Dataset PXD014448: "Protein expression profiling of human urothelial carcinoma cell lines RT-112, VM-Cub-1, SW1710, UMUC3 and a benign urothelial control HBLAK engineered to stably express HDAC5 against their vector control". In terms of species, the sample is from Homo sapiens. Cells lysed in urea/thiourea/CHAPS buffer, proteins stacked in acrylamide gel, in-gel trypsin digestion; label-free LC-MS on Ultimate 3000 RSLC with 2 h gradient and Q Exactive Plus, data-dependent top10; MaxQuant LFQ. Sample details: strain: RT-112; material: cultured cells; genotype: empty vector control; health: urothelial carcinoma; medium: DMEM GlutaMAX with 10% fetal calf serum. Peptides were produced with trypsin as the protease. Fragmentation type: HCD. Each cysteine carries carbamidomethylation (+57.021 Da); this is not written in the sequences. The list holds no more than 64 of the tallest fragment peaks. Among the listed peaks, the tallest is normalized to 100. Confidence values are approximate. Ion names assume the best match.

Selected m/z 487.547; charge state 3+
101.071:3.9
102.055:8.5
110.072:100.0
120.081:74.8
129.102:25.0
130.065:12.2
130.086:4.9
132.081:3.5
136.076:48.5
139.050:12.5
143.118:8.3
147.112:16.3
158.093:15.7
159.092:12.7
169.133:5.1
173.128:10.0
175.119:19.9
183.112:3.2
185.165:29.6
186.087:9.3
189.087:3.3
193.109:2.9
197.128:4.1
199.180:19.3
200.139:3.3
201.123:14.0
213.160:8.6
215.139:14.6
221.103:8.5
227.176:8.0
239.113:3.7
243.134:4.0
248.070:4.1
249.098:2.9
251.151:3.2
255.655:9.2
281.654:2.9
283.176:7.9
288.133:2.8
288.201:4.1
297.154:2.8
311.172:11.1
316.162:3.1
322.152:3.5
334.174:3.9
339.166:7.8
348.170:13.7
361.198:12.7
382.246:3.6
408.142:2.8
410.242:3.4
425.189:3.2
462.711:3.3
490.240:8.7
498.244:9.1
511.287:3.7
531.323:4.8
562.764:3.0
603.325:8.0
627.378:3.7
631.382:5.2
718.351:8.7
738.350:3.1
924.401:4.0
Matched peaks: imm(F) 120.08 | imm(Y) 136.08 | y1 175.12 | a2 158.09 | imm(W) 159.09 | y2 361.20 | b2 186.09 | y3 490.24 | y5 718.35 | imm(E) 102.06 | y4 603.33
Call: NASCYFDIEWR
Estimated confidence: almost certain
Runners-up: none
Mods: only the fixed ones
Elemental formula: C65H89N17O20S
Calculated monoisotopic mass: 1459.6190 Da
Explained intensity: 33%
Cleavages seen: 6 of 10
Protein: Fascin (FSCN1, Q16658)
Protein's organism: Homo sapiens
Neutral mass: 1459.619 Da
Stretches of unproven order: N1-A2, S3-F6